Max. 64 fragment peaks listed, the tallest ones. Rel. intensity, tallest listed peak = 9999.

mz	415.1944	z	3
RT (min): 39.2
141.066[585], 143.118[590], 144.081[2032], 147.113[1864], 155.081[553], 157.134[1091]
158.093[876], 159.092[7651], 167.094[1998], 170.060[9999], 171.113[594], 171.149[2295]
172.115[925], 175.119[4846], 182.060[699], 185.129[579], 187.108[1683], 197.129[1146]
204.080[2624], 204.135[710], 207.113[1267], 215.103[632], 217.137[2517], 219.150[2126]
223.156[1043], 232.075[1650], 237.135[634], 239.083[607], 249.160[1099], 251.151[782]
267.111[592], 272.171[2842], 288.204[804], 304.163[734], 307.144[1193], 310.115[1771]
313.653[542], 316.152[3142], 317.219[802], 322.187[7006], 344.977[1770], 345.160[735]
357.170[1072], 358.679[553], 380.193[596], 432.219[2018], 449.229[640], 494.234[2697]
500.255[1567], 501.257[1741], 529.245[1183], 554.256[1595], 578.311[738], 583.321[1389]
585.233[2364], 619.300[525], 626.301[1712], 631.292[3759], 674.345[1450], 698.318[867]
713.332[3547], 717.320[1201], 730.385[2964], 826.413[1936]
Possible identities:
1) WC[Carbamidomethyl]ALSH[Carbamidomethyl]QER (prob. 0.90)
Mods: carbamidomethylation on C2 and carbamidomethylation on H6
Explained intensity: 24%
Cleavages seen: 8 of 8
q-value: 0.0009
Neutral mass: 1242.561 Da
Annotation: [(158.093, "y1-NH3"), (159.092, "immonium W"), (175.119, "y1"), (304.163, "y2"), (313.653, "y4++"), (345.160, "internal C[Carbamidomethyl]AL"), (357.170, "y5++"), (432.219, "y3"), (449.229, "y7++"), (529.245, "y8++"), (626.301, "y4"), (713.332, "y5"), (826.413, "y6")]

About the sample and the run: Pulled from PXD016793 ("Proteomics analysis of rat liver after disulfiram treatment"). Organism(s): Rattus norvegicus. The sample: strain: Sprague-Dawley; material: liver; treatment: none (standard diet alone); dose: 0 mg/kg body weight; medium: standard diet; time: 12 weeks. Peptides were produced with trypsin as the protease. Fragmentation by HCD; spectra measured on Q Exactive.